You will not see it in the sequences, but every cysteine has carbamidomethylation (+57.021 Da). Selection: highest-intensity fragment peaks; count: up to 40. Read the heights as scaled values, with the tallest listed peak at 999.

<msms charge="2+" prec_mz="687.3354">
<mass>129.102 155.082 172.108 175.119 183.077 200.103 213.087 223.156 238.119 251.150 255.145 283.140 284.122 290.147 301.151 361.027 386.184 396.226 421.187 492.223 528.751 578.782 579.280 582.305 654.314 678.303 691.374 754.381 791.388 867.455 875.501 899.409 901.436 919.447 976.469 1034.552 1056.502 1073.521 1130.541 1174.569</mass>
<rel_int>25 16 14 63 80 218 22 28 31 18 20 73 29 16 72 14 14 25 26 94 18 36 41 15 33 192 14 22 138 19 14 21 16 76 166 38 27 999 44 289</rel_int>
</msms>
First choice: AQTPGQLWAMDR - high, 99%
PTMs: none
Theoretical neutral mass: 1372.6558 Da
Mass error: +0.3 ppm
Explained intensity: 88%
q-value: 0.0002
Observed mass: 1372.656 Da
Assigned peaks: 155.08: int PG, 172.11: a(2), 175.12: y(1), 183.08: b(2)-NH3, 200.10: b(2), 283.14: b(3)-H2O, 284.12: b(3)-NH3, 290.15: y(2), 301.15: b(3), 396.23: int PGQL, 421.19: y(3), 492.22: y(4), 528.75: y(9)-NH3++, 578.78: y(10)-H2O++, 579.28: y(10)-NH3++, 582.31: int PGQLW, 678.30: y(5), 791.39: y(6), 901.44: y(7)-H2O, 919.45: y(7), 976.47: y(8), 1056.50: y(9)-NH3, 1073.52: y(9), 1174.57: y(10)

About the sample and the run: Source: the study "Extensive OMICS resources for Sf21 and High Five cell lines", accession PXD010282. Species in the dataset: Spodoptera frugiperda and Trichoplusia ni. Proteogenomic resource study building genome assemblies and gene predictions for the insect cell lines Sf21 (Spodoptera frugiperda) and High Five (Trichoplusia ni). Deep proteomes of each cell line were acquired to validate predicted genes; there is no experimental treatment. Conditions of this sample: strain: High Five; material: cells; extract: tryptic peptides, high pH reversed-phase prefractionated; method: MaxQuant Andromeda peak list, HCD FTMS. Proteins were subjected to digestion with trypsin. The peak lists were processed by MaxQuant, which moves fragments of known charge to their 1+ m/z.